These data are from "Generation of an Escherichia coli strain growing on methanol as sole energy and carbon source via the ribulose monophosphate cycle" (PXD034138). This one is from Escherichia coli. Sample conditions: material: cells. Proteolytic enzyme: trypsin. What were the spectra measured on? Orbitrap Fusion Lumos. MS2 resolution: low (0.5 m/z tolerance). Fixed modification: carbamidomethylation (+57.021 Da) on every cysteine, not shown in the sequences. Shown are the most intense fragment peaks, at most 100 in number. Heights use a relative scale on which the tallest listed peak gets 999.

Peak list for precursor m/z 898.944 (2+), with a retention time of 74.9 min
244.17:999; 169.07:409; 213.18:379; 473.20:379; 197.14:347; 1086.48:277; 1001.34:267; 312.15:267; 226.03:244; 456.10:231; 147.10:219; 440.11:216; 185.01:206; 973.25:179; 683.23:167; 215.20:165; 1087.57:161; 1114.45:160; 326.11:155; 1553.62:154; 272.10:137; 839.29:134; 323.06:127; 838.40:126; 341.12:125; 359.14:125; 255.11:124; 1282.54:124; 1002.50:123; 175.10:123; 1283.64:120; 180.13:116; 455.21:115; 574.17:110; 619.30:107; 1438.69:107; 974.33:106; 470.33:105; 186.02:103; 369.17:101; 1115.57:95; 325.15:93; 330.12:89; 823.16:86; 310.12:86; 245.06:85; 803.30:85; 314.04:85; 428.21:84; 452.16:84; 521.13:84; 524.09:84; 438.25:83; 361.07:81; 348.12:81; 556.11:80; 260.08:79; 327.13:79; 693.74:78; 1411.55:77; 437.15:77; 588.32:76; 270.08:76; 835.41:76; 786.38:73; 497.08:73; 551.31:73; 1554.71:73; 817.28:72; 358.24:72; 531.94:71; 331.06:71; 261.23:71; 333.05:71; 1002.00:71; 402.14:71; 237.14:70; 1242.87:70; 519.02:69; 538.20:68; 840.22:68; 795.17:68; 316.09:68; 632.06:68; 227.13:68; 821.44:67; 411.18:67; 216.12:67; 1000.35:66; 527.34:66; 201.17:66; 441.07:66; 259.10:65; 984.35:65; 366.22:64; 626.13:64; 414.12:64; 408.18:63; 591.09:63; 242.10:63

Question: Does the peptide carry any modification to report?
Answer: No, there is none to report.

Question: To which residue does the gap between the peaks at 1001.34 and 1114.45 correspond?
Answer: The match is leucine or isoleucine (L/I): gap 113.11, residue mass 113.08.

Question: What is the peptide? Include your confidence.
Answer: DSNRYTTYIPVQDPK
Chance of being right: 0.99

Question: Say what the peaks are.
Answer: 147.10 y1, 244.17 y2, 359.14 y3, 683.23 y6, 473.20 b4, 838.40 b7, 1001.34 b8, 1114.45 b9, 1438.69 b12, 1553.62 b13, 226.03 y2-H2O, 341.12 y3-H2O, 185.01 b2-H2O, 455.21 b4-H2O, 456.10 b4-NH3, 619.30 b5-NH3, 821.44 b7-NH3, 984.35 b8-NH3, 175.10 a2, 1086.48 a9, 1115.57 b9 iso1, 1554.71 b13 iso1

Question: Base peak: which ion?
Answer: The peak at m/z 244.17 comes from y2, that is, the last 2 residues (PK), charge 1+.

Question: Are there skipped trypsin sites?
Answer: 1, after R4.

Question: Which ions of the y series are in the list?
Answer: y1, y2, y3 and y6.